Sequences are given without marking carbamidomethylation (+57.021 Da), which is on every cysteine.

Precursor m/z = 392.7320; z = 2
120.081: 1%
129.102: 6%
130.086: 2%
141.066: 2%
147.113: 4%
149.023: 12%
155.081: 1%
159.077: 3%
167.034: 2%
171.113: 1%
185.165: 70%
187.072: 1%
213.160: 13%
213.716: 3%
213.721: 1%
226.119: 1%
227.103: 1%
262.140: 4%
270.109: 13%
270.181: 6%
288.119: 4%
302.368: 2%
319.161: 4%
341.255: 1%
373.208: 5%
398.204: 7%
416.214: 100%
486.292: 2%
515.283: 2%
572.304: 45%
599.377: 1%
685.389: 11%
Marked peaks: y1+ +K at 147.113, y2+ +D at 262.140, y3+ +G at 319.161, y4+ +P at 416.214, y5+ +V at 515.283, y6+ +G at 572.304, y7+ +I at 685.389, b2+ +VI at 213.160, b3+ +G at 270.181, y1-H2O+ at 129.102, y1-NH3+ at 130.086, y4-H2O+ at 398.204, a2+ at 185.165, int. PG at 155.081, int. IG at 171.113, int. PGD at 270.109
Candidates, best first:
1. VIGVPGDK (99%)
Molecular formula: C35H61N9O11; Calculated monoisotopic mass: 783.4491 Da; Mass error: +0.5 ppm; Matched intensity: 87%; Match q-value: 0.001; Observed mass: 783.449 Da; Residues the ladder does not order: none

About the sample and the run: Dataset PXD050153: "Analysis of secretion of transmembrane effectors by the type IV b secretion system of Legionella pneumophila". The sample was sourced from Legionella pneumophila. The protease used was trypsin. Instrument: Q Exactive; fragmentation: HCD.